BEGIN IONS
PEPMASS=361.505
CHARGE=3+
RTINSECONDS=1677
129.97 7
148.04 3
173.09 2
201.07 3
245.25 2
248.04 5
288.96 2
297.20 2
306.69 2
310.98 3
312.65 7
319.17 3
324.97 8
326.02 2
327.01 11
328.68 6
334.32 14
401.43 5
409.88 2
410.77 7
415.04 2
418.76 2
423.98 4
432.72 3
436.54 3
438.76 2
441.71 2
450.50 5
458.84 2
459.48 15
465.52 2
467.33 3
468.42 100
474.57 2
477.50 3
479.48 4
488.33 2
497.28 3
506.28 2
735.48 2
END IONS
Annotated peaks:
148.04 y1
173.09 a2
201.07 b2
410.77 b7++
441.71 y7++
459.48 b8-H2O++
468.42 b8++
ID: AEKYKAEDE (99%)
PTMs: none; Formula: C46H71N11O19; Cleavages seen: 3 of 8; Measured neutral mass: 1081.493 Da; Order not shown by the fragments: A1-E2, K3-E7

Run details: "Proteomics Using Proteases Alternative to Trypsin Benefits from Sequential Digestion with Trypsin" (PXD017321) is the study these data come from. The origin of the sample is Schizosaccharomyces pombe OY26. The sample: strain: oy26; material: whole cell lysate; extract: in-gel digest with GluC. The enzyme used for digestion was Glu-C. Instrument: LTQ Orbitrap Elite, CID. Fragment tolerance: 0.5 m/z.